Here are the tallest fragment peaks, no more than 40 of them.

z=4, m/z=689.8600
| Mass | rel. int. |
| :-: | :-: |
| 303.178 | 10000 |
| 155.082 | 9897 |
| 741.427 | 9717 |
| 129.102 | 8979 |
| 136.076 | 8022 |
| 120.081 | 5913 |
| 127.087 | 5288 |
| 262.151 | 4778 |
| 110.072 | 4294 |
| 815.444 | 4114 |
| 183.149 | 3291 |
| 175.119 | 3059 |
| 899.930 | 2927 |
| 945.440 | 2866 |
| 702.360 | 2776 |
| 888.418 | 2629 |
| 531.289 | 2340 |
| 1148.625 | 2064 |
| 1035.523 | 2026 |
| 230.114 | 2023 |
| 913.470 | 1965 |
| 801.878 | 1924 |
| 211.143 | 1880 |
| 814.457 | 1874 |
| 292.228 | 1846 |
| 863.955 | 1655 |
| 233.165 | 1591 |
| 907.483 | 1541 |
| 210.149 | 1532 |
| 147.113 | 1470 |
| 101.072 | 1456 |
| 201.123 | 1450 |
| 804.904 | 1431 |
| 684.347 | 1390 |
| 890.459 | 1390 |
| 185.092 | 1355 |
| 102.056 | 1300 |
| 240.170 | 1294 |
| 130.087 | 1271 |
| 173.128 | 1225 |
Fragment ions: 303.178 = y2, 741.427 = y6, 136.076 = Y immonium, 110.072 = H immonium, 815.444 = b7, 183.149 = PL-CO internal, 175.119 = y1, 702.360 = b6, 531.289 = y4, 1148.625 = b10, 1035.523 = b9, 913.470 = y8, 801.878 = b14 2+, 211.143 = PL internal, 101.072 = Q immonium, 201.123 = IS internal, 804.904 = y14 2+, 684.347 = b6-H2O, 185.092 = SP internal, 173.128 = IS-CO internal
Ranking: {"M[Oxidation]LRSPTLYGISHDDLKGDPLLDQR": "90%"}
Molecular formula: C119H194N34O39S | Monoisotopic mass: 2755.3963 Da | Bonds covered: 10 of 23 | Protein: U5 small nuclear ribonucleoprotein 200 kDa helicase (SNRNP200, O75643) | Taxon: Homo sapiens | Precursor neutral mass: 2755.411 Da | Stretches of unproven order: M1-T6, Y8-G9, S11-D14, L15-K16, G17-D18, P19-L20, L21-D22

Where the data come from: Source organism: Homo sapiens. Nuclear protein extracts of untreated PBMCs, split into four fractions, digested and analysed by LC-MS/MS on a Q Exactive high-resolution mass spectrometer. The sample: material: peripheral blood mononuclear cells; treatment: untreated control; extract: nuclear proteins; method: Q Exactive LC-MS/MS. Proteins were cut into peptides with trypsin. The peptide ions were fragmented by HCD.